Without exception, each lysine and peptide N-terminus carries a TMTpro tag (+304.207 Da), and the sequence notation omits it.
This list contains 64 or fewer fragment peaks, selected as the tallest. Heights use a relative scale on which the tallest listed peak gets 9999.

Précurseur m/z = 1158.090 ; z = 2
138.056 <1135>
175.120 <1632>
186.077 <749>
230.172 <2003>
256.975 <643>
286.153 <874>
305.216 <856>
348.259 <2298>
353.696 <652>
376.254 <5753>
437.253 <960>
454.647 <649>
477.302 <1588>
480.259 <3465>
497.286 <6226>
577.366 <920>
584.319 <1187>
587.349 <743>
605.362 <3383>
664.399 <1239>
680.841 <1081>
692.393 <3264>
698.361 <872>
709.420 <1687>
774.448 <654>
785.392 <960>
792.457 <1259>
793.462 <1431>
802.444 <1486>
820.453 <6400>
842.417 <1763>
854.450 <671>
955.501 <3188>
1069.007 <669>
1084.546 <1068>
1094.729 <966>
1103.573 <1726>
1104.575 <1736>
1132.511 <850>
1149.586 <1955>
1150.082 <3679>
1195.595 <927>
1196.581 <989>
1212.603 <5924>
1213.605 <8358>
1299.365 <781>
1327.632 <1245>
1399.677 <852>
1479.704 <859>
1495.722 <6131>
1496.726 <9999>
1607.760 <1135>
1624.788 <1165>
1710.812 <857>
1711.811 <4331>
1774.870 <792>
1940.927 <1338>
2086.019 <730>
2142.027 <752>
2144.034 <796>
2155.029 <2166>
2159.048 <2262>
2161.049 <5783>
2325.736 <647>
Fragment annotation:
mz,ion
175.120,y_1+
497.286,y_4+
584.319,y_5+
698.361,y_6+
785.392,y_7+
842.417,y_8+
955.501,y_9+
1084.546,y_10+
1212.603,y_11+
1327.632,y_12+
1495.722,y_14+
1710.812,y_16+
376.254,b_1+
477.302,b_2+
605.362,b_3+
692.393,b_4+
820.453,b_5+
1103.573,b_8+
286.153,y_2-NH3+
480.259,y_4-NH3+
587.349,b_3-H2O+
802.444,b_5-H2O+
348.259,a_1+
577.366,a_3+
664.399,a_4+
792.457,a_5+
305.216,tag ion
1104.575,b_8+ M+1
1213.605,y_11+ M+1
1496.726,y_14+ M+1
Peptide candidates: {"ATQSQPADQELGSNSPPQR": "very high"}
Modifications: only the fixed ones; Molecular formula: C89[13C]7H156N28[15N]2O36; Theoretical neutral mass: 2314.1474 Da; Cleavages seen: 15 of 18; Protein match: Inactive dipeptidyl peptidase 10 (Dpp10, Q6NXK7)

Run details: Sample organism: Mus musculus. Sample details: run type: fraction series; material: hippocampus; fraction: 20. Digest: trypsin. Run on Orbitrap Exploris 480, fragmented with HCD.